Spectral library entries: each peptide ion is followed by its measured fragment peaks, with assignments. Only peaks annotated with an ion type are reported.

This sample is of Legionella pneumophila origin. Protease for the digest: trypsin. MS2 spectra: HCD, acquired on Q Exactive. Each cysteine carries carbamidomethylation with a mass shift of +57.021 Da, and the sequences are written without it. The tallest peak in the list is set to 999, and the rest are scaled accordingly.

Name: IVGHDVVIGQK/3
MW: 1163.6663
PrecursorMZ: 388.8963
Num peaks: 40
101.07 159 Q immonium
110.07 664 H immonium
129.10 934 y1-H2O
130.09 357 y1-NH3
147.11 904 y1
167.09 236 int(GH-CO)
171.11 64 int(IG)
185.16 999 a2
186.09 126 int(GQ)
195.09 709 int(GH)
213.16 229 b2
253.09 166 int(HD)
257.16 95 y2-H2O
258.14 220 y2-NH3
261.64 84 b5^2+
275.17 104 y2
294.16 235 int(VGH)
299.17 82 y8^3+
310.11 399 int(GHD)
314.17 119 int(DVV)
315.17 124 y3-NH3
332.19 854 y3
352.16 46 int(HDV)
409.18 428 int(VGHD)
428.25 60 y4-NH3
445.28 655 y4
448.25 536 y8^2+
451.23 55 int(HDVV)
468.25 57 y9-NH3^2+
476.76 586 y9^2+
522.27 264 b5
526.30 537 y10^2+
544.35 475 y5
593.34 89 a6
603.33 46 b6-H2O
621.34 476 b6
643.41 331 y6
720.40 192 b7
741.41 66 y7-NH3
758.44 808 y7
Estimated confidence: 99%

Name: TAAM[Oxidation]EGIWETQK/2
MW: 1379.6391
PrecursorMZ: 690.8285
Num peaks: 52
101.07 159 Q immonium
102.06 89 E immonium
129.10 227 y1-H2O
130.09 165 y1-NH3
143.08 29 int(AA)
145.10 806 a2
147.11 280 y1
155.08 175 b2-H2O
159.09 48 W immonium
173.09 999 b2
212.10 30 int(TQ-H2O)
219.08 293 int(AM[Oxidation])
226.12 138 b3-H2O
230.11 116 int(TQ)
244.13 515 b3
249.09 49 int(M[Oxidation]E-CO)
257.16 102 y2-H2O
258.14 193 y2-NH3
259.07 31 int(M[Oxidation]E-H2O)
275.17 173 y2
277.09 169 int(M[Oxidation]E)
316.13 95 int(WE)
327.17 31 b4-CH4SO
334.11 36 int(M[Oxidation]EG)
348.12 148 int(AM[Oxidation]E)
373.15 41 b4-H2O
376.22 624 y3
391.16 229 b4
405.14 52 int(AM[Oxidation]EG)
417.18 42 int(WET)
447.19 41 int(M[Oxidation]EGI)
456.21 36 b5-CH4SO
487.25 91 y4-H2O
502.20 45 b5-H2O
505.26 288 y4
513.23 108 b6-CH4SO
520.21 31 b5
559.22 51 b6-H2O
577.23 41 b6
608.30 27 y11-CH4SO^2+
626.32 35 b7-CH4SO
640.31 34 y11^2+
673.33 93 y5-H2O
804.43 169 y6
843.44 29 y7-H2O
861.45 882 y7
972.48 201 y8-H2O
990.49 779 y8
1073.53 147 y9-CH4SO
1137.53 242 y9
1144.56 162 y10-CH4SO
1208.56 297 y10
Estimated confidence: 99%